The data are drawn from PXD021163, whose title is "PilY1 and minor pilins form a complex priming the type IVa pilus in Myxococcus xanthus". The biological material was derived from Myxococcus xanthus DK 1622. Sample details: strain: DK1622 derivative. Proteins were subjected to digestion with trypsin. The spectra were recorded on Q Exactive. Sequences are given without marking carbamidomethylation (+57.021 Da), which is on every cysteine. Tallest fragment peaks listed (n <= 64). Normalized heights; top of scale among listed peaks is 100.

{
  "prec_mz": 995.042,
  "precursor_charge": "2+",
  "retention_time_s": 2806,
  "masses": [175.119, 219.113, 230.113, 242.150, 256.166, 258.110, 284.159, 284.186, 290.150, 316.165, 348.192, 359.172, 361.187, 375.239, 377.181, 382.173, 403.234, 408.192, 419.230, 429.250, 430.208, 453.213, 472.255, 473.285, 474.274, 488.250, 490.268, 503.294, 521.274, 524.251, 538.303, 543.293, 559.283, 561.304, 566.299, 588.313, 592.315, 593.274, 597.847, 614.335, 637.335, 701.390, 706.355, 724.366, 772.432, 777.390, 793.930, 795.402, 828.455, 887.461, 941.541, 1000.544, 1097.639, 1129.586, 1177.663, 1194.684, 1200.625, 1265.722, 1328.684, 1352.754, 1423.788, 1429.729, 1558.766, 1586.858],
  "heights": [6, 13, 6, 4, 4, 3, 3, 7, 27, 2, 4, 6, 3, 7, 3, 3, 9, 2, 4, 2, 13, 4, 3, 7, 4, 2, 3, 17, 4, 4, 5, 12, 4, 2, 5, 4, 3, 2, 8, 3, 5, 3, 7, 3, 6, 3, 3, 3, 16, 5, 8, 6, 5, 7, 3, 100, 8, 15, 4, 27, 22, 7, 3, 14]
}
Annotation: 175.12 y1, 503.29 y4, 828.46 y7, 941.54 y8, 1097.64 y10, 1194.68 y11, 597.85 y11(2+), 1265.72 y12, 1352.75 y13, 1423.79 y14, 1586.86 y15, 793.93 y15(2+), 219.11 b2, 290.15 b3, 403.23 b4, 566.30 b5, 637.34 b6, 724.37 b7, 795.40 b8, 1177.66 y11-NH3, 706.36 b7-H2O, 777.39 b8-H2O, 375.24 a4, 538.30 a5, 230.11 internal-ASA, 256.17 internal-AAL, 348.19 internal-ALY, 419.23 internal-AALY
Candidates:
- FAALYASAPGVLPLDKAER (99%)
PTMs: none; Calculated monoisotopic mass: 1988.0731 Da; Explained intensity: 68%; Protein: Uncharacterized protein (MXAN_6116, Q1CZC2); Precursor neutral mass: 1988.069 Da; Order not fixed by the main ion series: F1-A2, G10-V11, P13-D15, K16-E18